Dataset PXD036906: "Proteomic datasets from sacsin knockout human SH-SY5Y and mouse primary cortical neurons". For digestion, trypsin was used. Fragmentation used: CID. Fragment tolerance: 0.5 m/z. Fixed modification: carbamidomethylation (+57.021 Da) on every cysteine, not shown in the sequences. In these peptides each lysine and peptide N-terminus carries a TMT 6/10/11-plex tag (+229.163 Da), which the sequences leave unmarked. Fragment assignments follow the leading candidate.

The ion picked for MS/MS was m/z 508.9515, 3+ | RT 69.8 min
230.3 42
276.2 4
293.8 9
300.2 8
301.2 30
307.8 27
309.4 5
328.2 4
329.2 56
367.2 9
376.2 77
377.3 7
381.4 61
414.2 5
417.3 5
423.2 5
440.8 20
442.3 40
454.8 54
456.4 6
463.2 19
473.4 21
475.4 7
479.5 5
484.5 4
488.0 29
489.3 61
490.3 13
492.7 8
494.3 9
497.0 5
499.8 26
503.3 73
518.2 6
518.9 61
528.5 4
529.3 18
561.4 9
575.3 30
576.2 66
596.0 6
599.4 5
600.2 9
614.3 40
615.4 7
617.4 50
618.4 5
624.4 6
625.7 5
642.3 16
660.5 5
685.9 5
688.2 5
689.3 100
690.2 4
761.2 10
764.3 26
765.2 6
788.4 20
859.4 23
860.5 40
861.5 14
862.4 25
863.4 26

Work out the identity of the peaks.
376.2 y1+, 489.3 y2+, 617.4 y3+, 456.4 y5++, 614.3 b3+, 307.8 b3++, 761.2 b4+, 381.4 b4++, 454.8 b5++, 518.9 b6++, 575.3 b7++, 599.4 y3-H2O+, 503.3 prec-H2O+++, 377.3 y1+ iso1, 490.3 y2+ iso1, 615.4 b3+ iso1, 618.4 y3+ iso1

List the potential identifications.
CSHFFQLK, 0.99

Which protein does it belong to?
C-Jun-amino-terminal kinase-interacting protein 1 (Mapk8ip1, Q9WVI9), residues 631 to 638.

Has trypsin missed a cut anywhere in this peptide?
No, none.

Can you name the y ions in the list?
y1, y2, y3 and y5.

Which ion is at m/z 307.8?
Identity of m/z 307.8: b3++ - the first 3 residues (CSH), charge 2+.